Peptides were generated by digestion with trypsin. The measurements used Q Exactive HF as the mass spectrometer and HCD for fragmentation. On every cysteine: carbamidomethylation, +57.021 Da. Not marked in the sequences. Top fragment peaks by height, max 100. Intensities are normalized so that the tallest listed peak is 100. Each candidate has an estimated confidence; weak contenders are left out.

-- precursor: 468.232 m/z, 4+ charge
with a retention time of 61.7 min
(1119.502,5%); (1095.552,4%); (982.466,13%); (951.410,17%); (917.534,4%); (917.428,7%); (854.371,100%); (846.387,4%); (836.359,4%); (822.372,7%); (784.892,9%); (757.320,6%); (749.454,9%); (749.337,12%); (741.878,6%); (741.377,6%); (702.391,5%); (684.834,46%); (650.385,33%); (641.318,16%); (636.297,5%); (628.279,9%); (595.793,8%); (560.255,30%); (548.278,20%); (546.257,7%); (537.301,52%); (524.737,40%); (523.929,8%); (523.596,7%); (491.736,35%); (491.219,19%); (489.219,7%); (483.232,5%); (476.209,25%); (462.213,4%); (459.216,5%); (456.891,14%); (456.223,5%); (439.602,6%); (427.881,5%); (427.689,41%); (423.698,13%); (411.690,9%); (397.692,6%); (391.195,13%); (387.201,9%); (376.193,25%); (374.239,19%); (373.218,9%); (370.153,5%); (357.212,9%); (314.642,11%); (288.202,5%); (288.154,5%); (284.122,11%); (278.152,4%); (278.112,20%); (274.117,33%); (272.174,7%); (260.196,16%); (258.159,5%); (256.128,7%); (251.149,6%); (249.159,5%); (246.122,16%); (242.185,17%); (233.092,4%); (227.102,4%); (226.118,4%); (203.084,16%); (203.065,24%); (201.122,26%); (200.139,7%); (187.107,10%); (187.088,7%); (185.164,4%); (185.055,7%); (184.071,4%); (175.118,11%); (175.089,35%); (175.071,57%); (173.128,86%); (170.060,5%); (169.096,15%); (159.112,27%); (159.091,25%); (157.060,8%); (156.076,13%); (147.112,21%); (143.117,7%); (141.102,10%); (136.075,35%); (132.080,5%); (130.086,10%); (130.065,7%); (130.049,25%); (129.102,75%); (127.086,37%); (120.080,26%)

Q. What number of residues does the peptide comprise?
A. 17 amino acid residues.

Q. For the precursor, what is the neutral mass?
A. With 1.00728 as the proton mass, (m/z − 1.00728) × 4 = 1868.899 Da.

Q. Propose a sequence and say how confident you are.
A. {"DSVSLSWLKPEHDGGSR": "almost certain, 99%"}

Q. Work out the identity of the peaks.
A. imm(W) 159.091 | a2 175.071 | y1 175.118 | b2-18 185.055 | b2 203.065 | b3-18 284.122 | int. SLS 288.154 | y6^2+ 314.642 | y4 376.193 | int. LSW 387.201 | y8^2+ 427.689 | y11^3+ 427.881 | y12^3+ 456.891 | y5 491.219 | y9^2+ 491.736 | y14^3+ 523.596 | y14^3+ isotope 523.929 | y10^2+ 548.278 | y6 628.279 | y11^2+ 641.318 | y12^2+ 684.834 | y13^2+ 741.377 | y13^2+ isotope 741.878 | y7 757.320 | y14^2+ 784.892 | y8-18 836.359 | y8 854.371 | y9 982.466 | y10 1095.552

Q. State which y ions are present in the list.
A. y1, y4, y5, y6, y7, y8, y9, y10, y11, y12, y13 and y14.